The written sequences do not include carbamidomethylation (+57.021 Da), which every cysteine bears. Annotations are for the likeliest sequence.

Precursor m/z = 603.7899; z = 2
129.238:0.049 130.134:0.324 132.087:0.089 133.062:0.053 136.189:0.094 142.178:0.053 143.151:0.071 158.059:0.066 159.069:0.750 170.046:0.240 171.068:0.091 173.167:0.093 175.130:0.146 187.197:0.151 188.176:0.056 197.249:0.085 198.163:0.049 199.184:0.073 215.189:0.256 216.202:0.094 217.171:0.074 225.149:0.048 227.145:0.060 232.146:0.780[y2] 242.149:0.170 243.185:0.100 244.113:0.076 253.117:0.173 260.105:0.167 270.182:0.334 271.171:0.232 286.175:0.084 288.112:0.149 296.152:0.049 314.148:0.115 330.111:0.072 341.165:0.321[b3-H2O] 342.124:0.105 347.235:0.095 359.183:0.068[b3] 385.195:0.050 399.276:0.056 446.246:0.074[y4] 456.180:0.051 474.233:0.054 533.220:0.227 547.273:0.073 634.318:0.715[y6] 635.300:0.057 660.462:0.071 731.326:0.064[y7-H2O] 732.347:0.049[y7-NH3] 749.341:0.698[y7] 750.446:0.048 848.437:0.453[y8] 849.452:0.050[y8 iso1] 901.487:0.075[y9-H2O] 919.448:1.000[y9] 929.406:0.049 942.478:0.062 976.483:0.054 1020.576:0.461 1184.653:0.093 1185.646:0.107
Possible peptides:
  WTAVDTSVDGR (confidence 99%)
Modified residues: none | Chemical formula: C51H79N15O19 | Monoisotopic mass: 1205.5677 Da | Mass error: -2.0 ppm | Protein's organism: Homo sapiens | Precursor neutral mass: 1205.565 Da | Termini: one end was not made by the enzyme | Order taken from the database: W1-T2, T6-S7, V8-D9, G10-R11

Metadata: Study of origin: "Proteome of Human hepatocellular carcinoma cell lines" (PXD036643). Taxon: Homo sapiens. Experimental condition: run type: fraction series; strain: HCCLM3; material: cultured cells; health: hepatocellular carcinoma; medium: DMEM with 10% fetal bovine serum; extract: whole-cell lysate tryptic peptides, high-pH reversed-phase fractionated; fraction: 3. Proteolysis was carried out with trypsin. The instrument was Q Exactive HF, and the fragmentation method was HCD.